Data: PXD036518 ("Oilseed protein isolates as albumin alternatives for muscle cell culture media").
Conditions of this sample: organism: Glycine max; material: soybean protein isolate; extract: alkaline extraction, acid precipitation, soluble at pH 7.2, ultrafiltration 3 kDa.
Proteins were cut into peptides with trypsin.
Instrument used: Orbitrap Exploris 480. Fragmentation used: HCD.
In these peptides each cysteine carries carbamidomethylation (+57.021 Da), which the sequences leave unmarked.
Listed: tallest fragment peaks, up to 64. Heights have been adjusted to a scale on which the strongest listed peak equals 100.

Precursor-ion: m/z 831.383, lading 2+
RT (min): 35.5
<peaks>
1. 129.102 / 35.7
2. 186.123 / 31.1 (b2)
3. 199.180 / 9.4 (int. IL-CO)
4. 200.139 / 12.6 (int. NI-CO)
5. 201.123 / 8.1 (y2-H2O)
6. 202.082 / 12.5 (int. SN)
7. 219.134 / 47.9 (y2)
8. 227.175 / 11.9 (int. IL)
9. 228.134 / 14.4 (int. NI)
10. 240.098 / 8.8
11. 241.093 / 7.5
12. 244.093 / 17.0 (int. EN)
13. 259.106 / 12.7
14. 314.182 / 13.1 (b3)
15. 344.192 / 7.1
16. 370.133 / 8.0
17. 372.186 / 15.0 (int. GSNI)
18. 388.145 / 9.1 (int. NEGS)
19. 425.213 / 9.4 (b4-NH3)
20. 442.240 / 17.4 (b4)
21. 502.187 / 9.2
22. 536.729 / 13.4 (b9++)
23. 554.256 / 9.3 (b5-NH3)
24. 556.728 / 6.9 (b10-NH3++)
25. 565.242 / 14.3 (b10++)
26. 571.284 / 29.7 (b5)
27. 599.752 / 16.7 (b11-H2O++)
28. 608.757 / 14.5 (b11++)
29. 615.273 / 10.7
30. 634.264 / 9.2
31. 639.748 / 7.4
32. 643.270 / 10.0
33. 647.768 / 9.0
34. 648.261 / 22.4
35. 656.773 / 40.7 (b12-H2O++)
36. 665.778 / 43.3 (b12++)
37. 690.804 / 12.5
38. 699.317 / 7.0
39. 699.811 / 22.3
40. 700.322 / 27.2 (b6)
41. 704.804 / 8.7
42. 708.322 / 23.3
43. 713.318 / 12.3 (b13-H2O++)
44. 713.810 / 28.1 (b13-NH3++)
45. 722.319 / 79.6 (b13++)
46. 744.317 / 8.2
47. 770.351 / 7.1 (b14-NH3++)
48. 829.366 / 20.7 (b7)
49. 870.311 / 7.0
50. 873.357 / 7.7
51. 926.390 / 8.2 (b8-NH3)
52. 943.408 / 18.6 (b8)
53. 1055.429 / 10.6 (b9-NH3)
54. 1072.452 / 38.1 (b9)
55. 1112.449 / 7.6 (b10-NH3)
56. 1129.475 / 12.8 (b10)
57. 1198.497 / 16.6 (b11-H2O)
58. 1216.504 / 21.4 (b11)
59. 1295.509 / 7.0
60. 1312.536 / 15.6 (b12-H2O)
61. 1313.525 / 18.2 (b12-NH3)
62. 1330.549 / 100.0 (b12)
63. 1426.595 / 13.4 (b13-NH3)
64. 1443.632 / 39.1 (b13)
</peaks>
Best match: GKQQEEENEGSNILS, confident
Elemental formula: C66H108N20O30 | Calculated mass: 1660.7540 Da | Intensity explained: 78% | Cleavages seen: 12 of 14 | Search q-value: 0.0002 | Protein: Glycinin G2 (GY2, P04405) | Protein positions: 205-219 | Organism: Glycine max | Measured neutral mass: 1660.751 Da | Specificity: one end was not made by the enzyme